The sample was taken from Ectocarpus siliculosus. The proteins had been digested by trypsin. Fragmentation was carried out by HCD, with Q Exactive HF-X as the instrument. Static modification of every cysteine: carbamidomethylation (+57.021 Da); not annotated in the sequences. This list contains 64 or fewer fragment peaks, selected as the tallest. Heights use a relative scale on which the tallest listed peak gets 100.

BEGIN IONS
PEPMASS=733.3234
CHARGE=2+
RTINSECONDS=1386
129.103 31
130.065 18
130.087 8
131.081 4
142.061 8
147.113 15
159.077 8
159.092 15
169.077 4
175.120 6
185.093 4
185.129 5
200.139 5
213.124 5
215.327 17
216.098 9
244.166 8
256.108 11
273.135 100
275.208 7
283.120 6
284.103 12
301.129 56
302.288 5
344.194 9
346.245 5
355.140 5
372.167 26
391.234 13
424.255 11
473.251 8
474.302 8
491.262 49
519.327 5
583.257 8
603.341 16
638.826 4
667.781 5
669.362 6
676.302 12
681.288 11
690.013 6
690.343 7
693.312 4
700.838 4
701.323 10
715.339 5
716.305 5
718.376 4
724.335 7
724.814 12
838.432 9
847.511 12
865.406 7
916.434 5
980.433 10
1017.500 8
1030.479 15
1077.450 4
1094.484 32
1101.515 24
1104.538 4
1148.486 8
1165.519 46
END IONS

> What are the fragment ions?
147.113 y1 +K
275.208 y2 +K
346.245 y3 +A
474.302 y5 +GA
603.341 y6 +E
718.376 y7 +D
865.406 y8 +M[Oxidation]
980.433 y9 +D
1094.484 y10 +N
1165.519 y11 +A
583.257 y11++
676.302 y12++ +W
301.129 b2 +NW
372.167 b3 +A
129.103 y1-H2O
130.087 y1-NH3
916.434 y9-CH4SO
1030.479 y10-CH4SO
1077.450 y10-NH3
1101.515 y11-CH4SO
1148.486 y11-NH3
667.781 y12-NH3++
283.120 b2-H2O
284.103 b2-NH3
355.140 b3-NH3
273.135 a2
701.323 prec-CH4SO++
724.814 prec-NH3++
200.139 internal AK
159.092 immonium W

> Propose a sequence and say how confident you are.
NWANDM[Oxidation]DEGAAKK - 99%

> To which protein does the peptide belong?
Proteasome subunit alpha type (Esi_0003_0161, D7FW08), residues 178 to 190.

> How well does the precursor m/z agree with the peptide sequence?
+1.3 ppm, based on a calculated m/z of 733.3224.